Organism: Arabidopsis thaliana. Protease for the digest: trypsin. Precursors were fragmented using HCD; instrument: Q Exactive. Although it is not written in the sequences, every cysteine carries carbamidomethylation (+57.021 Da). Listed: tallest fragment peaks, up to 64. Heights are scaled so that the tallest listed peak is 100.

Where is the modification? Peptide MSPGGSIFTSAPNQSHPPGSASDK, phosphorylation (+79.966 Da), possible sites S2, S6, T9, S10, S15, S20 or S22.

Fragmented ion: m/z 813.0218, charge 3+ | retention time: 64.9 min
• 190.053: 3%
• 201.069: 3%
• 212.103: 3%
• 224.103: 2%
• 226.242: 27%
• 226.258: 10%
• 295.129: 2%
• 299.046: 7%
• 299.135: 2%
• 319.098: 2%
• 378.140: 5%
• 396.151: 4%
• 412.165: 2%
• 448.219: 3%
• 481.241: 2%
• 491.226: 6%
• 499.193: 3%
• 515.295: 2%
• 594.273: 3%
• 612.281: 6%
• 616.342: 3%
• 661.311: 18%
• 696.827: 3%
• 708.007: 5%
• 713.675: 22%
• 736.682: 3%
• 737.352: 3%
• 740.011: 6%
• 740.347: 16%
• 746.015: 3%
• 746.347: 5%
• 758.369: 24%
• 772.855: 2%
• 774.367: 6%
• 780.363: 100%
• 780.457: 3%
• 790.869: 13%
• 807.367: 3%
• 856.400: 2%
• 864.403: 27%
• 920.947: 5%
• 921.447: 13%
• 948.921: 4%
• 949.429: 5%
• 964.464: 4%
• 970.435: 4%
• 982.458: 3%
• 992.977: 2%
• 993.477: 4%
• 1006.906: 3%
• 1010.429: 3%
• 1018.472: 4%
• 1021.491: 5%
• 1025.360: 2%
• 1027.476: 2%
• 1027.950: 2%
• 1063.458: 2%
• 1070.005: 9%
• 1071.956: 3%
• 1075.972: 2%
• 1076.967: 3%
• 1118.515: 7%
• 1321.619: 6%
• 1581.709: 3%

Modification site S2, peptide MS(ph)PGGSIFTSAPNQSHPPGSASDK. The fragment evidence, b2 at 299.046, y21++ at 1021.491 and y22++ at 1070.005, agrees with S2 but not with S6. For y16++ at 790.869, y17++ at 864.403 and y22++ at 1070.005, S2 gives a match and placement on T9 gives none. What is seen for y16++ at 790.869, y17++ at 864.403 and y22++ at 1070.005 fits S2 and does not fit S10.

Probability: 99%
Annotation:
  661.31 y7
  758.37 y8
  448.22 y9++
  982.46 y10
  1321.62 y13
  696.83 y14++
  740.35 y15++
  790.87 y16++
  864.40 y17++
  920.95 y18++
  964.46 y19++
  992.98 y20++
  1021.49 y21++
  1070.01 y22++
  713.68 y22+++
  299.05 b2
  201.07 b2-H3PO4
  412.17 b5-H3PO4
  499.19 b6-H3PO4
  612.28 b7-H3PO4
  1018.47 b11-H3PO4
  1581.71 b16-H3PO4
  780.36 precursor-H3PO4+++
  212.10 int. PN
  299.14 int. PGGS
  993.48 y20++ isotope